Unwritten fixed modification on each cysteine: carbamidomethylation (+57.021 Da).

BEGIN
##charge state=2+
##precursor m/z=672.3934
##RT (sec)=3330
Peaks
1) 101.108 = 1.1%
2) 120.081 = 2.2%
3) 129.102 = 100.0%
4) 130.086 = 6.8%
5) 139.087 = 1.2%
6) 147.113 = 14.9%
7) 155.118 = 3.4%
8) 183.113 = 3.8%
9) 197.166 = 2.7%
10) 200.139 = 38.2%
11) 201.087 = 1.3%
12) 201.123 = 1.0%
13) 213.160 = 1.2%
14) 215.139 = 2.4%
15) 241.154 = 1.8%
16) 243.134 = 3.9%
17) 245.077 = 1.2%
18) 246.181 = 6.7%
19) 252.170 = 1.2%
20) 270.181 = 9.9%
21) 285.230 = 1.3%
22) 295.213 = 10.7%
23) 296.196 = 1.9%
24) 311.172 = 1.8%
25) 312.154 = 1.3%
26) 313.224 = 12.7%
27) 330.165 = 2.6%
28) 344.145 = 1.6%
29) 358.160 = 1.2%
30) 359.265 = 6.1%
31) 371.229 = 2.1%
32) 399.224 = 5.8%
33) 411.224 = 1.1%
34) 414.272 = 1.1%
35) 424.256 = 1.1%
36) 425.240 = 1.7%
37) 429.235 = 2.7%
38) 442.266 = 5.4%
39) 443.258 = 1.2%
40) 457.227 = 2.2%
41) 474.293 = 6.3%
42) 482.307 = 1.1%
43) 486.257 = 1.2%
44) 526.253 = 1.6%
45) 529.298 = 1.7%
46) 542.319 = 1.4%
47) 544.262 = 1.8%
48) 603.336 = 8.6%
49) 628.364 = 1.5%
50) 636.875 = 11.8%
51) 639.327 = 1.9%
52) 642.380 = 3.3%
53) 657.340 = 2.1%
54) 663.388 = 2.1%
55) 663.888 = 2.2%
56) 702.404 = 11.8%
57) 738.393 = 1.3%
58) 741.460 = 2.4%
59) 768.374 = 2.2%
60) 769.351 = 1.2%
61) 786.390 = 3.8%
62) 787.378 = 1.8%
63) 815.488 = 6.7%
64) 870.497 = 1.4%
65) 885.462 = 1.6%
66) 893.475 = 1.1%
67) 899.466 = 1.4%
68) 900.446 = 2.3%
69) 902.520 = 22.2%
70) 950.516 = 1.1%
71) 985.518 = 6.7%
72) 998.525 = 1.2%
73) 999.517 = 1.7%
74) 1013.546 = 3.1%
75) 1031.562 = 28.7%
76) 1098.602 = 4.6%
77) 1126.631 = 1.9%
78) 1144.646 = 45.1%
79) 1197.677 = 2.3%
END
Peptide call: AKLESLVEDLVK (very high, 99%)
Formula: C60H106N14O20 | Calculated mass: 1342.7708 Da | Matched intensity: 86% | Bonds covered: 11 of 11 | Source protein: Chaperone protein DnaK (dnaK, Q7N8Y4) | Residues: 303-314 | Order taken from the database: none
Matched peaks: 101.108 [imm(K)], 129.102 [y1-H2O], 130.086 [y1-NH3], 147.113 [y1], 183.113 [b2-NH3], 200.139 [b2], 201.123 [SL internal], 213.160 [LV internal], 215.139 [LE-CO internal], 243.134 [LE internal], 245.077 [ED internal], 246.181 [y2], 285.230 [a3], 295.213 [b3-H2O], 296.196 [b3-NH3], 312.154 [LES-H2O internal], 313.224 [b3], 330.165 [LES internal], 344.145 [VED internal], 358.160 [EDL internal], 359.265 [y3], 371.229 [b7²⁺], 414.272 [a4], 424.256 [b4-H2O], 425.240 [b4-NH3], 429.235 [ESLV internal], 442.266 [b4], 457.227 [LVED internal], 474.293 [y4], 529.298 [b5], 603.336 [y5], 628.364 [y11-NH3²⁺], 636.875 [y11²⁺], 642.380 [b6], 663.388 [precursor-H2O²⁺], 663.888 [precursor-H2O²⁺+i], 702.404 [y6], 815.488 [y7], 870.497 [b8], 902.520 [y8], 985.518 [b9], 1013.546 [y9-H2O], 1031.562 [y9], 1098.602 [b10], 1126.631 [y10-H2O], 1144.646 [y10], 1197.677 [b11]

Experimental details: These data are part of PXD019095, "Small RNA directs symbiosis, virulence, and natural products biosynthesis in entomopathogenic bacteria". This sample is of Photorhabdus laumondii origin. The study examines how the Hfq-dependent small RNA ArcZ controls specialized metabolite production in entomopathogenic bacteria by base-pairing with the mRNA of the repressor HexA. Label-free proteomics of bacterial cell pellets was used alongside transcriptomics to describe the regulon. Proteins were cut into peptides with trypsin. MS instrument: Q Exactive.